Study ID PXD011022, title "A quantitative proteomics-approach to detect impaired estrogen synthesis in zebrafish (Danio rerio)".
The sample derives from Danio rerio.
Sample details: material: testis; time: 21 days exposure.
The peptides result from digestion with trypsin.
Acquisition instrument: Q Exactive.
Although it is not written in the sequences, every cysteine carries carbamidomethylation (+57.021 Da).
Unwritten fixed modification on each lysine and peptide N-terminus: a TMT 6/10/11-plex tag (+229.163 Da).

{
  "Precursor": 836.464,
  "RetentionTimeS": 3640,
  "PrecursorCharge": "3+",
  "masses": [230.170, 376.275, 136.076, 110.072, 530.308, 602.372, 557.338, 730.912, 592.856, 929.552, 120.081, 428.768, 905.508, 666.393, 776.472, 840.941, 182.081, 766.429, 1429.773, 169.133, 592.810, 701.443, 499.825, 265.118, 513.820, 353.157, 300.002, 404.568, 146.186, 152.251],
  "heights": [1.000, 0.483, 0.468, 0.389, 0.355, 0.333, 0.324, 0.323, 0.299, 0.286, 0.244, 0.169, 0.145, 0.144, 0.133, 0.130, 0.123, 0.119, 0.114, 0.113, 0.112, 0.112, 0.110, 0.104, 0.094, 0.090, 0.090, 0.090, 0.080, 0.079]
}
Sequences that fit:
1) KGPDGLSAFEAAESEAIK	confident
Elemental formula: C103[13C]12H186N23[15N]3O35
Explained intensity: 52%
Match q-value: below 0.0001
Protein: Myotrophin (mtpn, Q7T2B9)
Residues: 97-114
Neutral mass: 2506.370 Da
Order not fixed by the main ion series: K1-D4, G5-L6, S14-I17
Marked peaks: 120.08 Imm-F, 230.17 tag ion, 376.28 y1, 428.77 b4²⁺, 513.82 b6²⁺, 557.34 b7²⁺, 592.86 b8²⁺, 666.39 b9²⁺, 730.91 b10²⁺, 766.43 b11²⁺, 776.47 y5, 905.51 y6